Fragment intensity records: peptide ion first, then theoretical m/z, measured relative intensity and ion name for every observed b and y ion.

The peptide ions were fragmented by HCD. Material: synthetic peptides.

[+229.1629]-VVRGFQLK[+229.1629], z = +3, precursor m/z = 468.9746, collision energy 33
292.708/0.27 <b3^2>
309.213/0.05 <y3^2>
321.218/0.05 <b4^2>
329.239/0.23 <b1>
376.276/1.00 <y1>
428.307/0.23 <b2>
458.782/0.23 <b6^2>
489.360/0.86 <y2>
515.324/0.09 <b7^2>
538.843/0.18 <y7^2>
617.418/0.27 <y3>
764.487/0.09 <y4>
821.508/0.18 <y5>
916.557/0.05 <b6>

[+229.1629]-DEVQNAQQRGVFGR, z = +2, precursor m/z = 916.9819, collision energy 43
175.119/0.38 <y1>
232.140/0.12 <y2>
345.197/0.81 <b1>
379.209/0.17 <y3>
474.240/1.00 <b2>
478.277/0.03 <y4>
509.781/0.03 <y9^2>
535.299/0.34 <y5>
573.308/0.44 <b3>
630.831/0.03 <y11^2>
649.836/0.05 <b9^2>
678.347/0.05 <b10^2>
680.366/0.10 <y12^2>
701.367/0.42 <b4>
727.881/0.04 <b11^2>
744.887/0.21 <y13^2>
801.415/0.03 <b12^2>
815.410/0.31 <b5>
829.926/0.04 <b13^2>
886.447/0.25 <b6>
1014.505/0.11 <b7>
1142.564/0.05 <b8>

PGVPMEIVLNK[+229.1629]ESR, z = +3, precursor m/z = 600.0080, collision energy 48
155.081/1.00 <b2>
175.119/0.26 <y1>
254.150/0.07 <b3>
262.151/0.15 <y2>
374.729/0.04 <y4^2>
391.194/0.02 <y3>
431.751/0.02 <y5^2>
488.293/0.02 <y6^2>
537.827/0.03 <y7^2>
594.369/0.03 <y8^2>
658.890/0.03 <y9^2>
724.411/0.02 <y10^2>
748.451/0.02 <y4>
862.494/0.03 <y5>
975.578/0.04 <y6>
1074.647/0.05 <y7>
1187.731/0.01 <y8>
1316.774/0.02 <y9>
1447.814/0.01 <y10>

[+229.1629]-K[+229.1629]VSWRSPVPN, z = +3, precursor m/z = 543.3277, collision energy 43
133.061/0.13 <y1>
230.114/1.00 <y2>
294.218/0.17 <b1^2>
343.752/0.09 <b2^2>
387.268/0.20 <b3^2>
480.308/0.17 <b4^2>
558.358/0.16 <b5^2>
587.428/0.07 <b1>
601.874/0.07 <b6^2>
650.401/0.13 <b7^2>
699.935/0.08 <b8^2>
773.529/0.02 <b3>
855.447/0.02 <y7>
959.608/0.02 <b4>
1041.548/0.03 <y9>

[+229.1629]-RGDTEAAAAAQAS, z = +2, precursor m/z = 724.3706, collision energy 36
106.050/0.05 <y1>
177.087/0.04 <y2>
305.146/0.04 <y3>
376.183/0.01 <y4>
386.271/0.03 <b1>
430.227/0.11 <b6^2>
465.746/0.37 <b7^2>
501.264/0.85 <b8^2>
536.783/1.00 <b9^2>
558.320/0.12 <b3>
572.301/0.53 <b10^2>
636.331/0.52 <b11^2>
671.849/0.09 <b12^2>
788.410/0.05 <b5>
859.447/0.06 <b6>
930.484/0.09 <b7>
1001.521/0.13 <b8>
1072.558/0.12 <b9>
1143.596/0.15 <b10>
1271.654/0.02 <b11>

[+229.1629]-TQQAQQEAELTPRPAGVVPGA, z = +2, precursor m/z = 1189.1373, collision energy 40
147.076/0.01 <y2>
244.129/0.48 <y3>
331.218/0.64 <b1>
343.198/0.08 <y4>
442.266/0.02 <y5>
459.276/0.72 <b2>
587.335/1.00 <b3>
658.372/0.62 <b4>
667.377/0.06 <y8>
786.431/0.55 <b5>
823.478/0.03 <y9>
855.952/0.05 <b13^2>
914.489/0.34 <b6>
920.531/0.60 <y10>
968.508/0.12 <b16^2>
1018.042/0.19 <b17^2>
1021.579/0.19 <y11>
1043.532/0.41 <b7>
1067.576/0.08 <b18^2>
1114.569/0.20 <b8>
1134.663/0.41 <y12>
1243.612/0.39 <b9>
1263.706/0.18 <y13>
1334.743/0.36 <y14>
1356.696/0.16 <b10>
1457.743/0.09 <b11>
1463.785/0.16 <y15>
1591.844/0.14 <y16>
1719.902/0.10 <y17>
1790.940/0.09 <y18>
1918.998/0.04 <y19>

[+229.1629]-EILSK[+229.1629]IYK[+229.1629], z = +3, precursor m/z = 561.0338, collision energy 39
359.213/1.00 <b1>
376.276/0.60 <y1>
472.297/0.60 <b2>
515.339/0.60 <b5^2>
539.339/0.80 <y2>
548.860/0.60 <y5^2>
571.881/0.40 <b6^2>
585.381/0.40 <b3>
605.402/0.60 <y6^2>
652.423/0.40 <y3>
653.413/0.40 <b7^2>
661.944/0.80 <y7^2>

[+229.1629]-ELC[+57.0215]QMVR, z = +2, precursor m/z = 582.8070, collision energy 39
175.119/1.00 <y1>
274.187/0.10 <y2>
359.213/0.37 <b1>
405.228/0.07 <y3>
472.297/0.33 <b2>
533.286/0.07 <y4>
632.328/0.34 <b3>
693.317/0.11 <y5>
760.386/0.55 <b4>
806.401/0.27 <y6>
891.427/0.22 <b5>

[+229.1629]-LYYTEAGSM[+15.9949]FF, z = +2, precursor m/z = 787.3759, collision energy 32
166.086/0.07 <y1>
313.155/0.29 <y2>
343.254/0.10 <b1>
460.190/0.06 <y3>
506.318/0.19 <b2>
547.222/0.02 <y4>
669.381/0.32 <b3>
675.281/0.02 <y6>
770.429/0.34 <b4>
899.471/1.00 <b5>
970.508/0.54 <b6>
1027.530/0.53 <b7>
1114.562/0.47 <b8>
1261.597/0.21 <b9>

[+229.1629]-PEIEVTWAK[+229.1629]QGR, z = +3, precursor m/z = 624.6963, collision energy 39
175.119/0.46 <y1>
232.140/0.13 <y2>
327.223/0.02 <b1>
359.232/0.02 <y4^2>
360.199/0.13 <y3>
394.751/0.03 <y5^2>
456.266/0.92 <b2>
487.790/0.08 <y6^2>
538.314/0.10 <y7^2>
569.350/0.52 <b3>
587.848/0.11 <y8^2>
652.370/0.07 <y9^2>
698.392/1.00 <b4>
708.912/0.09 <y10^2>
717.457/0.14 <y4>
756.945/0.04 <b9^2>
773.433/0.05 <y11^2>
788.494/0.19 <y5>
797.461/0.31 <b5>
820.974/0.02 <b10^2>
898.508/0.24 <b6>
974.573/0.22 <y6>
1075.621/0.32 <y7>
1084.588/0.04 <b7>
1155.625/0.05 <b8>
1174.689/0.19 <y8>
1303.732/0.23 <y9>
1416.816/0.08 <y10>
1545.859/0.09 <y11>

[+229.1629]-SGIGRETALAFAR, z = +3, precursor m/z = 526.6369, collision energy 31
175.119/1.00 <y1>
246.156/0.08 <y2>
350.719/0.69 <b5^2>
393.224/0.08 <y3>
415.240/0.23 <b6^2>
464.262/0.38 <y4>
465.764/0.08 <b7^2>
487.308/0.23 <b3>
501.283/0.15 <b8^2>
544.329/0.08 <b4>
557.825/0.23 <b9^2>
577.346/0.23 <y5>
593.343/0.62 <b10^2>
631.354/0.08 <y12^2>
648.383/0.15 <y6>
666.877/0.54 <b11^2>
702.396/0.46 <b12^2>
749.430/0.15 <y7>
878.473/0.08 <y8>

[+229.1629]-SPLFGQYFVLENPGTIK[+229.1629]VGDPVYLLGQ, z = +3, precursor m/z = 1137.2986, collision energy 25
204.098/0.22 <y2>
317.182/0.22 <y3>
593.329/0.22 <y5>
789.451/0.22 <y7>
893.519/0.22 <y15^2>
961.499/0.11 <y9>
1022.551/0.11 <b7>
1169.619/0.22 <b8>
1175.664/0.56 <b17^2>
1225.198/0.89 <b18^2>
1253.709/0.44 <b19^2>
1268.688/0.22 <b9>
1311.223/1.00 <b20^2>
1409.283/0.33 <b22^2>
1417.825/0.11 <y11>
1490.815/0.33 <b23^2>
1510.814/0.11 <b11>
1547.347/0.22 <y26^2>
1624.857/0.22 <b12>

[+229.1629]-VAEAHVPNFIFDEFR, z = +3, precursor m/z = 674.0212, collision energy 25
175.119/0.01 <y1>
322.187/0.05 <y2>
369.211/1.00 <b5^2>
418.745/0.46 <b6^2>
451.230/0.04 <y3>
524.293/0.02 <b8^2>
529.318/0.05 <b3>
566.257/0.02 <y4>
592.790/0.32 <y9^2>
597.827/0.04 <b9^2>
600.355/0.12 <b4>
642.325/0.05 <y10^2>
654.369/0.03 <b10^2>
713.325/0.07 <y5>
737.414/0.14 <b5>
746.373/0.02 <y12^2>
785.417/0.02 <b12^2>
826.409/0.04 <y6>
836.483/0.16 <b6>
849.938/0.02 <b13^2>
973.478/0.03 <y7>
1087.521/0.02 <y8>
1184.573/0.32 <y9>
1283.642/0.01 <y10>

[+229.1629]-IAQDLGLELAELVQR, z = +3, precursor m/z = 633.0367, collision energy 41
175.119/0.22 <y1>
303.178/0.12 <y2>
343.254/0.16 <b1>
402.246/0.14 <y3>
414.291/0.14 <b2>
414.751/0.02 <y7^2>
515.330/0.25 <y4>
542.350/0.14 <b3>
644.373/0.26 <y5>
657.377/0.95 <b4>
715.410/0.47 <y6>
770.461/0.23 <b5>
827.482/1.00 <b6>
828.494/0.56 <y7>
940.567/0.17 <b7>
957.536/0.20 <y8>
1069.609/0.17 <b8>
1070.620/0.10 <y9>
1127.642/0.07 <y10>